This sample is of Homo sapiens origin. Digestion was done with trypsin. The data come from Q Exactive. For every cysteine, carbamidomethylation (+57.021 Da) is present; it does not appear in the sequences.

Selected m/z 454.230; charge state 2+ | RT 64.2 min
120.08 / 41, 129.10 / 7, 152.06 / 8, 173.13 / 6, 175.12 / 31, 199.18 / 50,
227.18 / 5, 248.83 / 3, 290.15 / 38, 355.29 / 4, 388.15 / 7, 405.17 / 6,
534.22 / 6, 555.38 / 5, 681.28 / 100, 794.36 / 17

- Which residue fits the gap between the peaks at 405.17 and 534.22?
  Gap 129.05: glutamate (E), residue mass 129.04.

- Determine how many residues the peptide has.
  A total of 7 residues.

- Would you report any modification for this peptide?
  Negative.

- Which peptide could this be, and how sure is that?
  IIFEDDR
Probability: 0.99

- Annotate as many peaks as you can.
  120.08 imm. F, 175.12 y1, 199.18 a2, 227.18 b2, 290.15 y2, 405.17 y3, 534.22 y4, 681.28 y5, 794.36 y6

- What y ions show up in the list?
  y1, y2, y3, y4, y5 and y6.